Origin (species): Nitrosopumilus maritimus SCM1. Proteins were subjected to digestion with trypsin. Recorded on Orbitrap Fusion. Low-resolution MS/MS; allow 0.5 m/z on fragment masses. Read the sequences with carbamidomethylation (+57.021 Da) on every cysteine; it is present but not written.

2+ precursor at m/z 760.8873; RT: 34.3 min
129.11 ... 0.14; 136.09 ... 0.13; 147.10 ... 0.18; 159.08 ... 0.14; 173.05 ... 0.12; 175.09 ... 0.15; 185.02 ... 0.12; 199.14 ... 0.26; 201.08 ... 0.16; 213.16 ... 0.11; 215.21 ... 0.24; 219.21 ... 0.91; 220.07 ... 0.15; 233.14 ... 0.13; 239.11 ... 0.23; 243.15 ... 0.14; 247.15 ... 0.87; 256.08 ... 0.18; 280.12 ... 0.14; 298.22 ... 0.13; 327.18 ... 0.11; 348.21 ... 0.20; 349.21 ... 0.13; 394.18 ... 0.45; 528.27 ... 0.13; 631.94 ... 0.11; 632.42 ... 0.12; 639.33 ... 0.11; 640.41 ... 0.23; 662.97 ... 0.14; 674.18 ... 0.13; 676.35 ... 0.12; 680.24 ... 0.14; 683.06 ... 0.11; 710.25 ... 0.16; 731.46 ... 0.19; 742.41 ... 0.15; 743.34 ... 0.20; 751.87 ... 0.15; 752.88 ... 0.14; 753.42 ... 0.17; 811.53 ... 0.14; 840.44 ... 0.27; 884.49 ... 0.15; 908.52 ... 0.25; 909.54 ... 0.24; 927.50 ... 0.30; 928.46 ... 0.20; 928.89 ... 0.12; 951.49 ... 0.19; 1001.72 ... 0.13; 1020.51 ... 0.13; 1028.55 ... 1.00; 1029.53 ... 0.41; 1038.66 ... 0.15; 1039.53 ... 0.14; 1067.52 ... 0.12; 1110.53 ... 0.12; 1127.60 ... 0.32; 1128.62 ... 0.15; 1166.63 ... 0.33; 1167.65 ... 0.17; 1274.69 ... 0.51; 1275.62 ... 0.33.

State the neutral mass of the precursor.
1519.760 Da, the result of (m/z minus 1.00728) times 2.

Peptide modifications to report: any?
The answer is no.

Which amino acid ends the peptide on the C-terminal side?
Lysine, K.

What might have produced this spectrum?
FVFVTSSLSNYEK (99%)

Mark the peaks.
y1-18 at 129.11 | immonium Y at 136.09 | y1 at 147.10 | a2 at 219.21 | b2 at 247.15 | b3 at 394.18 | y5 at 640.41 | precursor-18(2+) at 751.87 | y6 at 753.42 | y7 at 840.44 | y8 at 927.50 | y8 13C at 928.46 | y9 at 1028.55 | y9 13C at 1029.53 | y10-17 at 1110.53 | y10 at 1127.60 | y10 13C at 1128.62 | y11 at 1274.69 | y11 13C at 1275.62

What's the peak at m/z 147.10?
The peak at m/z 147.10 belongs to y1, i.e. the last residue (K), charge 1+.

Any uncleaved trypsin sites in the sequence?
Count: 0.